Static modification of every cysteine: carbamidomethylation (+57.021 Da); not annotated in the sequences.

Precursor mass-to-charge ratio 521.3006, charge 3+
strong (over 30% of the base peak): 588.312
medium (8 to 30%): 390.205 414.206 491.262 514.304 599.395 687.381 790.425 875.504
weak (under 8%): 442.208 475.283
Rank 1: LKLPFFEVPTGWK
Confidence: very likely
PTMs: none | Elemental formula: C79H116N16O17 | Calculated mass: 1560.8704 Da | Mass error: +6.1 ppm | Explained intensity: 77% | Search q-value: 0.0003 | Observed mass: 1560.880 Da | Stretches of unproven order: L1-F5, F6-E7, T10-K13
Assigned peaks: internal PTGW 442.208 | y4 491.262 | y5 588.312 | b5 599.395 | y6 687.381 | b7 875.504

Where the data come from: The sample was taken from Arabidopsis thaliana. Experimental condition: material: rosette leaf, StrepTactin affinity eluate. Digestion: trypsin. Data acquired on Q Exactive.